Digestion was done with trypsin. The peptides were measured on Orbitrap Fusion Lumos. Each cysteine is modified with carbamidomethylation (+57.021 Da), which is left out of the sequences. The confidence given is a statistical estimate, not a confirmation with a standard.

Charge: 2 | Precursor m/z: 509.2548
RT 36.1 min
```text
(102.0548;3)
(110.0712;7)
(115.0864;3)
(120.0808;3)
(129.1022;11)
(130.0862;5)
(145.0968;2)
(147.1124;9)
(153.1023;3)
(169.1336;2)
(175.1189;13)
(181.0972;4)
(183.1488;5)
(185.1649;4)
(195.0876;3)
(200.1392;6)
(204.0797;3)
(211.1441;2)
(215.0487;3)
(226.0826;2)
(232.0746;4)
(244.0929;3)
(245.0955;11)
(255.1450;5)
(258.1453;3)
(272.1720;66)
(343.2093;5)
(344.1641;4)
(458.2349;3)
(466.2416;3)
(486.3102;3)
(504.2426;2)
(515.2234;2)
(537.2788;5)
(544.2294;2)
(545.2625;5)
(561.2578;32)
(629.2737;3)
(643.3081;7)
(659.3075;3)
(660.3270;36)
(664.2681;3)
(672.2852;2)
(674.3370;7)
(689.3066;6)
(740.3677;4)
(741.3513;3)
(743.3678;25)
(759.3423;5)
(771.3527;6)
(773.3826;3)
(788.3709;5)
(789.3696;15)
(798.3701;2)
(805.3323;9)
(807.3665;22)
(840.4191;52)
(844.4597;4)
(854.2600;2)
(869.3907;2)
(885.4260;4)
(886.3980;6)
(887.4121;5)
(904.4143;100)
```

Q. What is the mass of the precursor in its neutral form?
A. By the relation M = (m/z − 1.00728) × 2, M is 1016.495 Da.

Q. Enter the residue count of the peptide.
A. The peptide has 9 residues.

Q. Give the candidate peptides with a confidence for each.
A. LPM(ox)VGNNEK - near certain, 99%

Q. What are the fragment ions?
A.
- 147.11: y1
- 504.24: y4
- 561.26: y5
- 660.33: y6
- 807.37: y7
- 904.41: y8
- 211.14: b2
- 129.10: y1-18
- 130.09: y1-17
- 258.15: y2-18
- 544.23: y5-17
- 643.31: y6-17
- 743.37: y7-64
- 840.42: y8-64
- 886.40: y8-18
- 183.15: a2
- 226.08: internal NE-18
- 244.09: internal NE
- 245.10: internal PM(ox)
- 344.16: internal PM(ox)V
- 515.22: internal PM(ox)VGN
- 629.27: internal PM(ox)VGNN
- 102.05: imm E

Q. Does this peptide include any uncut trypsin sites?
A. None.